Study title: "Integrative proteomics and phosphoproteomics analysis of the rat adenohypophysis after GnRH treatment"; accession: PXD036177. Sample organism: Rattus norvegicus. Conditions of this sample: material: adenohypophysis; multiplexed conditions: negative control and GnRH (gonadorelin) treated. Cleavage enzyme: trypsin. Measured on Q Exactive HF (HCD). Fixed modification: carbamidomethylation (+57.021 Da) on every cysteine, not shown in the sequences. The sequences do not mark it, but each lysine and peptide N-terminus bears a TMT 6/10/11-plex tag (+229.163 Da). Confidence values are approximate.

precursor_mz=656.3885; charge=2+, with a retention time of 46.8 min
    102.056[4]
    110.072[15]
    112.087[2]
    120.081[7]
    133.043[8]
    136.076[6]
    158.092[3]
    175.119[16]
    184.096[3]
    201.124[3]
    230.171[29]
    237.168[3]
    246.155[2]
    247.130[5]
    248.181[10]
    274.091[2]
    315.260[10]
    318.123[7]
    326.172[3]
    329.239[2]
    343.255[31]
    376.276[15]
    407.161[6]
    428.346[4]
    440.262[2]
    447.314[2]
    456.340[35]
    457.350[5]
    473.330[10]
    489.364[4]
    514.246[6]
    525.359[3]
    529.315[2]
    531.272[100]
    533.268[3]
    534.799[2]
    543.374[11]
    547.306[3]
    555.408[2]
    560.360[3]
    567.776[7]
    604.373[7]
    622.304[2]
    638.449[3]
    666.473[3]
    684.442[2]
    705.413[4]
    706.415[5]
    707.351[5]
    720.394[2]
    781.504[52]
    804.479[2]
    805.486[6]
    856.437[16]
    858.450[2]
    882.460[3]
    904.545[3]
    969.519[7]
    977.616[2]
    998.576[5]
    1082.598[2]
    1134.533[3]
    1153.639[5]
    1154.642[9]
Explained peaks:
175.119 → y1 +R
531.272 → y4 +PVC
856.437 → y7 +PLD
969.519 → y8 +L
343.255 → b1 +L
456.340 → b2 +L
666.473 → b4 +PL
781.504 → b5 +D
977.616 → b7 +PV
158.092 → y1-NH3
318.123 → y2-NH3
514.246 → y4-NH3
315.260 → a1
428.346 → a2
326.172 → PLD internal
112.087 → immonium R-NH3
133.043 → immonium C(cam)
230.171 → cleaved tag
Leading candidate: LLPLDPVCR - confident
Calculated mass: 1310.7583 Da; Backbone bonds with an ion: 6 of 8